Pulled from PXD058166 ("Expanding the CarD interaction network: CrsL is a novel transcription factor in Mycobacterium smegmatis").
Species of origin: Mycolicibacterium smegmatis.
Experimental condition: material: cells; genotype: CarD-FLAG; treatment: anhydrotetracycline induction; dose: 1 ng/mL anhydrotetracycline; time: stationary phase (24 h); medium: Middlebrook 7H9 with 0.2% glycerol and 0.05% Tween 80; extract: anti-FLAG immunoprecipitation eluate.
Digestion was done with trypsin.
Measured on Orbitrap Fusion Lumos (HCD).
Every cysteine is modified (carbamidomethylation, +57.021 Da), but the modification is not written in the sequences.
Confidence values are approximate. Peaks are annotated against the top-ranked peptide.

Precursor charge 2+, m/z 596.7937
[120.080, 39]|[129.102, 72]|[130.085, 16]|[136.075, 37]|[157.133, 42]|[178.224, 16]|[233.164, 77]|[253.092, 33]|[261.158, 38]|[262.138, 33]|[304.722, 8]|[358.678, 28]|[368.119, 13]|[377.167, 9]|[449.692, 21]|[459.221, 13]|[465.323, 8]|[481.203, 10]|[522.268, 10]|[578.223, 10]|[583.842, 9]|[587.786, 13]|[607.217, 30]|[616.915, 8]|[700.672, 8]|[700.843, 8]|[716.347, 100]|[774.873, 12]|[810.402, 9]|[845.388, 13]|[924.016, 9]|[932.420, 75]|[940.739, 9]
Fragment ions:
  716.347 y6
  358.678 y6^2+
  845.388 y7 +E
  932.420 y8 +S
  261.158 b2 +FL
  459.221 b4-H2O
  233.164 a2
  587.786 precursor-H2O^2+
  120.080 immonium F
Candidate: FLSEPNAVCR (90%)
Formula: C51H81N15O16S | Calculated monoisotopic mass: 1191.5706 Da | Mass error: +1.8 ppm | Matched intensity: 47% | Backbone bonds with an ion: 3 of 9 | Species: Mycolicibacterium smegmatis | Neutral mass: 1191.573 Da | Order taken from the database: F1-L2, P5-R10